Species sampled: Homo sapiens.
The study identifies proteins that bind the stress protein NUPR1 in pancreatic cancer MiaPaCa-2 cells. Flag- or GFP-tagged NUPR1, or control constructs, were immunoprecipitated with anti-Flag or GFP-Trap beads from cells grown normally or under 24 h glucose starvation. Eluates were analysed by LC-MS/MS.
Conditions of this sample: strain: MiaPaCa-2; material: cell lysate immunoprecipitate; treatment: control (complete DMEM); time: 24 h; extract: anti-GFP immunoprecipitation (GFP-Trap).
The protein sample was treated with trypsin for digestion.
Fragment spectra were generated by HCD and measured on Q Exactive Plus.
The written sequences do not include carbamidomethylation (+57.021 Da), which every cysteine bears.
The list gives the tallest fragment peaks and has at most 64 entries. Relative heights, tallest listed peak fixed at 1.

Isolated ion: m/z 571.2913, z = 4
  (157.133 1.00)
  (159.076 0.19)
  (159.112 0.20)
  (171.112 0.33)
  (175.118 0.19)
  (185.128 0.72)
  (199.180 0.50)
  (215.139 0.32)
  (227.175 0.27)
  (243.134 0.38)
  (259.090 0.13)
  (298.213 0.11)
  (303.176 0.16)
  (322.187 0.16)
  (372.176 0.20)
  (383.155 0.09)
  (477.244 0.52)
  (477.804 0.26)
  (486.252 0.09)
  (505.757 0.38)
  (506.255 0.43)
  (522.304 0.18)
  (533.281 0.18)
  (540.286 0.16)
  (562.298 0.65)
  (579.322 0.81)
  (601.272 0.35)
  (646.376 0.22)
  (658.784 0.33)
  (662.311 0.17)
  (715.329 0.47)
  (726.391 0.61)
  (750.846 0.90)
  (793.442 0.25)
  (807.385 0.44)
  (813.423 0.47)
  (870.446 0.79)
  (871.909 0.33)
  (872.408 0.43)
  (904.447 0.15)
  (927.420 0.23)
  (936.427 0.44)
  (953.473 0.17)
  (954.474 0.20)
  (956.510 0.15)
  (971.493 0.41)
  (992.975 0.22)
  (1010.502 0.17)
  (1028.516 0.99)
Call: ALILEEIAIDCHNKETEQR
Est. probability: 99%
Close rivals: -
PTMs: only the fixed ones
Calculated mass: 2281.1372 Da
Precursor error: -0.5 ppm
Explained intensity: 39%
Bonds covered: 13 of 18
Protein match: Amyloid protein-binding protein 2 (APPBP2, Q92624)
Organism: Homo sapiens
Precursor neutral mass: 2281.136 Da
Residues whose order the peaks leave open: A1-L2, C11-H12, N13-K14, E15-E17
Peak identities: 157.133 a2; 175.118 y1; 185.128 b2; 298.213 b3; 303.176 y2; 372.176 internal LEE; 601.272 y9++; 658.784 y10++; 662.311 y5; 715.329 y11++; 750.846 y12++; 807.385 y13++; 871.909 y14++; 872.408 y14++ iso1; 904.447 y7; 927.420 y15-H2O++; 936.427 y15++; 992.975 y16++